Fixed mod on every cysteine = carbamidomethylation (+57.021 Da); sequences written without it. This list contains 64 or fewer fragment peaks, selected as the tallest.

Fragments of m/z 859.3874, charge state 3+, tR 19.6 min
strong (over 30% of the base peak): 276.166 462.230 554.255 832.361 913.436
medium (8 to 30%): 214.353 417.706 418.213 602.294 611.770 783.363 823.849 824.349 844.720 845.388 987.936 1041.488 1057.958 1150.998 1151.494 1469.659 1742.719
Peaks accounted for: 276.166 is y2+; 417.706 is y7++; 462.230 is y4+; 554.255 is y10++; 602.294 is b5+; 611.770 is y11++; 823.849 is y15-NH3++; 824.349 is y15-NH3++ isotope; 832.361 is y15++; 913.436 is b8+; 987.936 is y18++; 1041.488 is b9+; 1057.958 is b19++; 1150.998 is b21++; 1151.494 is b21++ isotope; 1469.659 is b13+
Call: TETNRPVDQPSEDSADRTN[+0.9840]GETR
Reliability: 90%
Matched intensity: 84%
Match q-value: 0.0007
Protein match: Peptidase C14 caspase domain-containing protein (DPMN_159007, A0A9D4EMG6)
Location: 230-252
Stretches of unproven order: T1-R5, P6-D8, P10-E12, S14-D16, R17-N19, G20-E21, T22-R23

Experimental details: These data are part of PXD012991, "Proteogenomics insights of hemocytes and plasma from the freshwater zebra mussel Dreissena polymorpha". The sample was prepared from Dreissena polymorpha. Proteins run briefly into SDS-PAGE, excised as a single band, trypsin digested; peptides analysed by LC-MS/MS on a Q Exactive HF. Digested with trypsin.